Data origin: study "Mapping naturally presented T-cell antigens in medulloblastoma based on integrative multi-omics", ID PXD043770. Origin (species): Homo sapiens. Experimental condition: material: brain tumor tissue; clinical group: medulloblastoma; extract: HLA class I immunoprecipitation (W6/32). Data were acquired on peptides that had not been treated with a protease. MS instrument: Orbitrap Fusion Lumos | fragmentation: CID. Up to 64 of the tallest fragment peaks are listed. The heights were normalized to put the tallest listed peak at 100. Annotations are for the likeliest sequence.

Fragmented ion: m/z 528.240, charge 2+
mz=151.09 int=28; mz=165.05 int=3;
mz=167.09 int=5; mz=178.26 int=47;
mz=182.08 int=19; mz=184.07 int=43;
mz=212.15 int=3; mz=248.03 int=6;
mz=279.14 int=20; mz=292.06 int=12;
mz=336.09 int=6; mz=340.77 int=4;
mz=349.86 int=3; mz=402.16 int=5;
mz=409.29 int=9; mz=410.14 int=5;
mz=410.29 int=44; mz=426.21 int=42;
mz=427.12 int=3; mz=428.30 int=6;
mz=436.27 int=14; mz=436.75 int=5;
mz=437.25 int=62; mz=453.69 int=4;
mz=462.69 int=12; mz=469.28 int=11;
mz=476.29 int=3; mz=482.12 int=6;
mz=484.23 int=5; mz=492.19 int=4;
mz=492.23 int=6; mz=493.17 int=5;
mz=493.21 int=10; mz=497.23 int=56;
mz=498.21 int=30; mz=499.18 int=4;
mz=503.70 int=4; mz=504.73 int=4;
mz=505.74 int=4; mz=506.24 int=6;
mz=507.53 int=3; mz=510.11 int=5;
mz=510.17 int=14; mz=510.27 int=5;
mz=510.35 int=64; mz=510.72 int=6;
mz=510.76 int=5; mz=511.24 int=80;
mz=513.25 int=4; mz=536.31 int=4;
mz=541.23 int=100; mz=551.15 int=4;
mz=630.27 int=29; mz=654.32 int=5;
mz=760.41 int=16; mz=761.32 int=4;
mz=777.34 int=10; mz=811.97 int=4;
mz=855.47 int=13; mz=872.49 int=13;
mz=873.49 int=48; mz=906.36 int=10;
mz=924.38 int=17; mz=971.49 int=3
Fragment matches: y2 = 279.14 | y3 = 426.21 | y4 = 541.23 | y5 = 654.32 | b4 = 402.16 | b6 = 630.27 | b7 = 777.34 | b8 = 924.38 | b5-H2O = 497.23 | b5-NH3 = 498.21 | b8-H2O = 906.36 | DFM(ox) internal = 410.14
Potential peptides: {"ESANLDFM(ox)L": 0.99}
Molecular formula: C45H70N10O17S | Monoisotopic mass: 1054.4641 Da | Bonds covered: 5 of 8 | Taxon: Homo sapiens | Order taken from the database: E1-N4